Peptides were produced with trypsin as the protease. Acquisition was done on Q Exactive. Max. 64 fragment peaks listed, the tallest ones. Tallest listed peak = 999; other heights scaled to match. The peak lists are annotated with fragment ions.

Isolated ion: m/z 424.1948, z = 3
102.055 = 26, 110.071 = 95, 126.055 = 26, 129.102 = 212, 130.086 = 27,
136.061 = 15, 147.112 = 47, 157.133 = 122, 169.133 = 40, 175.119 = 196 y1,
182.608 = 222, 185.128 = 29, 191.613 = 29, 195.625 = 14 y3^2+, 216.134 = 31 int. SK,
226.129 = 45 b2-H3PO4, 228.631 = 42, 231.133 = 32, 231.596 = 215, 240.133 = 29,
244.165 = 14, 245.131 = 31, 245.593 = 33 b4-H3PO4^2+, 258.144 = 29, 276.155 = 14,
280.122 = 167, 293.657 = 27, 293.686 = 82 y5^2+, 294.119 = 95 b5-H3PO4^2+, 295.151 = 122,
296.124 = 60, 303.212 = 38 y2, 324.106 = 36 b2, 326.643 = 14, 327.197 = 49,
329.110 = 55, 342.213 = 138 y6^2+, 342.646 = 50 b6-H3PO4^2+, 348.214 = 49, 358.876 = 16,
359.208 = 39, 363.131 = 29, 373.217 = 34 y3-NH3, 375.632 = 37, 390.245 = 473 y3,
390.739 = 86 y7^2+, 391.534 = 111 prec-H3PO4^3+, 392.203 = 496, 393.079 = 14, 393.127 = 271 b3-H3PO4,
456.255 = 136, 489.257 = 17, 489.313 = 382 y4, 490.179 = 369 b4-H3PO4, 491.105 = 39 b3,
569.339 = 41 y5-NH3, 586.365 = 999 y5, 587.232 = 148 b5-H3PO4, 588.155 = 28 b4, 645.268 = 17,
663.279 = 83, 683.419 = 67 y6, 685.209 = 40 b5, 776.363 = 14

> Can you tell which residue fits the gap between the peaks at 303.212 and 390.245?
For a gap of 87.033, the match is serine (S), with residue mass 87.032.

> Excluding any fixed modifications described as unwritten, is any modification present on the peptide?
Yes - phosphorylation on S1 and phosphorylation on S3.

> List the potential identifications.
S(ph)RS(ph)PPPVSKR
Match confidence: 99%
Other contenders: -

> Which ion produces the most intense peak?
m/z 586.365 is y5: the last 5 residues (PVSKR), charge 1+.

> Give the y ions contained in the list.
y1, y2, y3, y4, y5, y6 and y7.

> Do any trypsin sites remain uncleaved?
2, located after R2 and K9.

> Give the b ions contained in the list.
b2, b3, b4 and b5.